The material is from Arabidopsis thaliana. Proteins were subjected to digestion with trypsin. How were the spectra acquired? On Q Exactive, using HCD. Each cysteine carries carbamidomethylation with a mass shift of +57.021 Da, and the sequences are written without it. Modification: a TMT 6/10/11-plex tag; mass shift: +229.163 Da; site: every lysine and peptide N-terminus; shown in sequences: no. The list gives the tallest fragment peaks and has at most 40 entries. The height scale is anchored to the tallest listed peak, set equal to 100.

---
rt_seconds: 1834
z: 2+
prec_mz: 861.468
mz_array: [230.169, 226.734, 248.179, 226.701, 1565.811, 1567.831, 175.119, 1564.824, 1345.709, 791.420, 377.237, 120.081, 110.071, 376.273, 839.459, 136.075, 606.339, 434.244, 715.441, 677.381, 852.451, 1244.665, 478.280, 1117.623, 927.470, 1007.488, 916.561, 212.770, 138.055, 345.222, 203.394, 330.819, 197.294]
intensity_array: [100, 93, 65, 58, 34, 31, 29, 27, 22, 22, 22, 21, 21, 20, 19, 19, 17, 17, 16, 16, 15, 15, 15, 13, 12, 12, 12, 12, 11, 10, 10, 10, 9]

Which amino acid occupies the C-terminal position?
Arginine [R].

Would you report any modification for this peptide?
None to report.

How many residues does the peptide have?
14 amino acid residues.

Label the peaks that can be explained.
y1 +R at 175.12, y3 +LG at 345.22, y7 at 715.44, y12 at 1244.67, y13 +T at 1345.71, b1 +F at 377.24, b2 +T at 478.28, b3 +Q at 606.34, b4 +A at 677.38, b5 +N at 791.42, b7 +SE at 1007.49, precursor-H2O 2+ at 852.45, immonium F at 120.08, tag ion at 230.17

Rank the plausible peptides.
FTQANSEVSALLGR - confident, 99%

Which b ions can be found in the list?
b1, b2, b3, b4, b5 and b7.

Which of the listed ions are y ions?
y1, y3, y7, y12 and y13.

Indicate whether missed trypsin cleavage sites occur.
No missed cleavages.

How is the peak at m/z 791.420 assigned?
m/z 791.420 = b5; the first 5 residues (FTQAN), charge 1+.